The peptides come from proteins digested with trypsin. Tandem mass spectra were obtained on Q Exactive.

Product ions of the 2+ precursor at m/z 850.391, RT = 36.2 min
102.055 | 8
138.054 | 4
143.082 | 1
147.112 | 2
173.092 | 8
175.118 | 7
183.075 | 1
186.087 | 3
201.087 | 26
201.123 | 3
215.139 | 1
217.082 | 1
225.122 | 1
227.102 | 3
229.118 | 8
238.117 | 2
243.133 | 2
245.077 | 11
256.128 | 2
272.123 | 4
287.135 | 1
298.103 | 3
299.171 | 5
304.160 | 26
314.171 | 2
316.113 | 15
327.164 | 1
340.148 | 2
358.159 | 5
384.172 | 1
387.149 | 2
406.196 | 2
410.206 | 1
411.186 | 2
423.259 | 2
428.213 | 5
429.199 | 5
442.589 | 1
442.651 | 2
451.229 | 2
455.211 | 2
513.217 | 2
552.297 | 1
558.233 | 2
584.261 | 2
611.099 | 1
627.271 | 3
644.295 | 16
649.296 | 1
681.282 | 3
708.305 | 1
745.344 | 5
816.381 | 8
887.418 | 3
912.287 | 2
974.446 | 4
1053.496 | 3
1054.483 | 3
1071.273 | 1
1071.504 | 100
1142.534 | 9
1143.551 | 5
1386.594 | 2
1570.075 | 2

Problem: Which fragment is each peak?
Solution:
175.118 → y1
304.160 → y2
644.295 → y5
745.344 → y6
816.381 → y7
887.418 → y8
974.446 → y9
1071.504 → y10
1142.534 → y11
1386.594 → y13
201.087 → b2
314.171 → b3
429.199 → b4
558.233 → b5
287.135 → y2-NH3
627.271 → y5-NH3
1053.496 → y10-H2O
1054.483 → y10-NH3
183.075 → b2-H2O
411.186 → b4-H2O
173.092 → a2
143.082 → internal AA
201.123 → internal LD-CO
215.139 → internal EL-CO
217.082 → internal DE-CO
225.122 → internal EL-H2O
229.118 → internal LD
238.117 → internal APS-H2O
243.133 → internal EL
245.077 → internal DE
256.128 → internal APS
298.103 → internal DEA-H2O
316.113 → internal DEA
327.164 → internal TPQ
340.148 → internal ELD-H2O
358.159 → internal ELD
428.213 → internal PSAAT
102.055 → immonium E

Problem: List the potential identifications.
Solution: AELDEAPSAATPQDER [very high]

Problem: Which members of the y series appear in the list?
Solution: y1, y2, y5, y6, y7, y8, y9, y10, y11 and y13.

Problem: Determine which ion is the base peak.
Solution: At m/z 1071.504 the ion is y10, which denotes the last 10 residues (PSAATPQDER), charge 1+.